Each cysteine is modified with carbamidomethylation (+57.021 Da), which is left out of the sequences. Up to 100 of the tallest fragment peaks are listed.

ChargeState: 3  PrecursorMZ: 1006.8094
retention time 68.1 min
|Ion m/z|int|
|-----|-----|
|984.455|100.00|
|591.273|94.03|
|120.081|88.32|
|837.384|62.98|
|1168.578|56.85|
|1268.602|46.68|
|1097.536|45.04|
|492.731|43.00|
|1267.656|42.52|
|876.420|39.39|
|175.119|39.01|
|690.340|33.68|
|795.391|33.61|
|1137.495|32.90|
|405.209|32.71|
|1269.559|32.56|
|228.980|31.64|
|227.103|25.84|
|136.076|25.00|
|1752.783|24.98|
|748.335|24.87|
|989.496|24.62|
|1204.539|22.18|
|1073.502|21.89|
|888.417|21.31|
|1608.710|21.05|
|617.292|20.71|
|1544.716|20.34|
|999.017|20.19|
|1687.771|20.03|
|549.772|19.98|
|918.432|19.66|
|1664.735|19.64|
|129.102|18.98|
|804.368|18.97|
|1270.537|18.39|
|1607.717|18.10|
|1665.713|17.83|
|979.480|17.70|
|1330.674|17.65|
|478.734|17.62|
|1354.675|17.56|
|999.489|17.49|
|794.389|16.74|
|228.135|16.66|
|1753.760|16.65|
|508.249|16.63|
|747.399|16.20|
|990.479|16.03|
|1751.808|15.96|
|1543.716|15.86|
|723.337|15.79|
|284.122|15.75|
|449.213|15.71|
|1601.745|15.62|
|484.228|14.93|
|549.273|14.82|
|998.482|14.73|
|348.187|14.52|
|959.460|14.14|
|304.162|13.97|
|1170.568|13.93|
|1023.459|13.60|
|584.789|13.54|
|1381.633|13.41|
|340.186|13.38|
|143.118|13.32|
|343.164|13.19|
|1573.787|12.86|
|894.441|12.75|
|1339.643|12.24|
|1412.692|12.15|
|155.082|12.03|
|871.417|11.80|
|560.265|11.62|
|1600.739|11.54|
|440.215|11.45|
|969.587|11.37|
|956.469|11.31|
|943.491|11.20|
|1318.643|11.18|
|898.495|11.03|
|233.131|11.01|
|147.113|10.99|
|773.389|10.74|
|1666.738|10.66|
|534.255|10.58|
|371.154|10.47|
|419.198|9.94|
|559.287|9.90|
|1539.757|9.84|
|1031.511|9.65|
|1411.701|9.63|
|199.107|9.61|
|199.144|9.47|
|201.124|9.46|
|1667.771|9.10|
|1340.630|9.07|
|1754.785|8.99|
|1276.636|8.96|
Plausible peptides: {"AVAHESGANFIAVSGPELMNM(+15.99)WVGETER": "confident, 99%"}
Modified residues: oxidation on M21
Elemental formula: C130H200N36O43S2
Backbone bonds with an ion: 19 of 27
Neutral mass: 3017.406 Da
Stretches of unproven order: A1-E5, S6-A8, P16-E17, L18-M19
Peak assignments: Imm-F 120.08 | a2 143.12 | internal GP 155.08 | y1 175.12 | internal PE-CO 199.11 | internal PE 227.10 | internal GPE 284.12 | y2 304.16 | internal PEL 340.19 | internal SGPE 371.15 | y3 405.21 | b9 2+ 419.20 | b10 2+ 492.73 | b5 508.25 | y4 534.26 | b11 2+ 549.27 | b11 2+ isotope 549.77 | b12 2+ 584.79 | y5 591.27 | y6 690.34 | b8 723.34 | y13 2+ 804.37 | b9 837.38 | y7 876.42 | y8-CH4SO 959.46 | b10 984.46 | b20 2+ 998.48 | y8 1023.46 | y9-CH4SO 1073.50 | b11 1097.54 | y9 1137.50 | b12 1168.58 | y10-CH4SO 1204.54 | b13 1267.66 | b14 1354.68 | y11 1381.63 | b15 1411.70 | b15 isotope 1412.69 | y13-CH4SO 1543.72 | y13-CH4SO isotope 1544.72 | y14-CH4SO 1600.74 | y14-CH4SO isotope 1601.75 | y13 1607.72 | y13 isotope 1608.71 | y14 1664.74 | y15-CH4SO 1687.77

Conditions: Conditions of this sample: organism: Metallosphaera javensis and Candidatus Micrarchaeota ARM-1; material: whole cells; treatment: co-culture with symbiont ARM-1. The peptides come from proteins digested with trypsin. Measured on Orbitrap Exploris 480 (HCD).